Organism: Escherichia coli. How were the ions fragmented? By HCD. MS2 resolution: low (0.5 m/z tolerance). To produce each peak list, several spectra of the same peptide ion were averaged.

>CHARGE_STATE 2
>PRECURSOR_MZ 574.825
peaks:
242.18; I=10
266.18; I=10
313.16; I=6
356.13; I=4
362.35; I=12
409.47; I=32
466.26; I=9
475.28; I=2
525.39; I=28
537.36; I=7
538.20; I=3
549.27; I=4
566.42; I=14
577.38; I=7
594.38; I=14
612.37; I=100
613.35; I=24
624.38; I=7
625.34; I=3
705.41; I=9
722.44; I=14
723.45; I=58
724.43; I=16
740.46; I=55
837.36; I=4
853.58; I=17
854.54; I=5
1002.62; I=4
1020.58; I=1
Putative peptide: E(pyro)LALQSGLAHK
Certainty: 99%
Not ruled out: none
Modifications: cyclisation to pyroglutamate on E1
Molecular formula: C51H85N15O15
Theoretical neutral mass: 1147.6350 Da
Intensity explained: 83%
Cleavages seen: 5 of 10
Protein match: Pyruvate kinase I (pykF, P0AD61)
Residues whose order the peaks leave open: E1-A3, G7-H10
Annotation:
  612.37 y6
  723.45 y7-NH3
  740.46 y7
  409.47 b4
  525.39 y5
  613.35 y6 iso1
  853.58 y8
  724.43 y7-NH3 iso1
  722.44 y7-H2O
  594.38 y6-H2O
  266.18 y2-H2O
  537.36 b5
  624.38 b6
  854.54 y8 iso1
  1002.62 b10
  625.34 b6 iso1
  538.20 b5 iso1
  1020.58 y10-NH3